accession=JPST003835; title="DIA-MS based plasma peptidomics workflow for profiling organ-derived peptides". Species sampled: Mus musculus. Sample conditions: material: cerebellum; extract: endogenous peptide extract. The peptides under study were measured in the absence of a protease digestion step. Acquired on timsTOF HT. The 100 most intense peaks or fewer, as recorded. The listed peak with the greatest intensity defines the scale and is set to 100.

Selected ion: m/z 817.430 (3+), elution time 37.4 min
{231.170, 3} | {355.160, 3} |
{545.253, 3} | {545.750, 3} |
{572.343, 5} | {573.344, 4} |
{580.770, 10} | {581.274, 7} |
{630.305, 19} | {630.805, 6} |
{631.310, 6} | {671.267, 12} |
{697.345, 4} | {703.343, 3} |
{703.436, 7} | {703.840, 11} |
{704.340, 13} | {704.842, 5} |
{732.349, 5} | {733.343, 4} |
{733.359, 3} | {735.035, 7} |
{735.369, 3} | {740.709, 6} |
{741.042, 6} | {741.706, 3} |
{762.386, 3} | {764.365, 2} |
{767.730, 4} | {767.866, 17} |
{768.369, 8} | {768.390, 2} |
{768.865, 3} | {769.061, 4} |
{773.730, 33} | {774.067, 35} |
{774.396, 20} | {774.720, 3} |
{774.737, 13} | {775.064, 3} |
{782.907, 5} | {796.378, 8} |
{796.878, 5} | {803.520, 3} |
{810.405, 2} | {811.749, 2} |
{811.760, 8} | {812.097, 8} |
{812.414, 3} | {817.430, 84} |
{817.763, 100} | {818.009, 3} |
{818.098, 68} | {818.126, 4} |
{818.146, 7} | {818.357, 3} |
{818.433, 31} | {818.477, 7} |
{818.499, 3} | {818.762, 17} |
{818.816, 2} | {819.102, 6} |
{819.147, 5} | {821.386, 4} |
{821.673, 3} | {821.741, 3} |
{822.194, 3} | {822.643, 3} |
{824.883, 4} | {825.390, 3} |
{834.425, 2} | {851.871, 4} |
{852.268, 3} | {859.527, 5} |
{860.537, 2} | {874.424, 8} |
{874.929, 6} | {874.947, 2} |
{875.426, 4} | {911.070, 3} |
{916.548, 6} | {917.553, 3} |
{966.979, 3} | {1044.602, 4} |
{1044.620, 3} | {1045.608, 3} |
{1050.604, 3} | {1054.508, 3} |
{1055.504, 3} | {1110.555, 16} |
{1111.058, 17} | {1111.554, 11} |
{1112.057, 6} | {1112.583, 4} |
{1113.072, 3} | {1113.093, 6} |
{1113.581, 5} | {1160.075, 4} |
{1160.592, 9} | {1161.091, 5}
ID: PEQSNDYRVAVFGAGGVGKSSLVL (confidence 99%)
Elemental formula: C108H172N30O35
Monoisotopic mass: 2449.2601 Da
Intensity explained: 60%
Taxon: Mus musculus
Measured neutral mass: 2449.268 Da
Identified fragments:
231.170 y2
355.160 b3
545.253 b9++
545.750 b9++ isotope
580.770 b10++
581.274 b10++ isotope
630.305 b11++
630.805 b11++ isotope
631.310 b11++ 2nd isotope
671.267 b6
703.436 y7
703.840 b12++
704.340 b12++ isotope
704.842 b12++ 2nd isotope
732.349 b13++
767.866 b14++
768.369 b14++ isotope
768.865 b14++ 2nd isotope
796.378 b15++
796.878 b15++ isotope
811.749 p-NH3+++
817.430 p+++
817.763 p+++ isotope
818.098 p+++ 2nd isotope
824.883 b16++
825.390 b16++ isotope
859.527 y9
860.537 y9 isotope
874.424 b17++
874.929 b17++ isotope
875.426 b17++ 2nd isotope
916.548 y10
917.553 y10 isotope
966.979 b19++
1044.602 y12
1045.608 y12 isotope
1110.555 b22++
1111.058 b22++ isotope
1111.554 b22++ 2nd isotope
1112.057 b22++ 3rd isotope
1112.583 y22++
1113.093 y22++ isotope
1160.075 b23++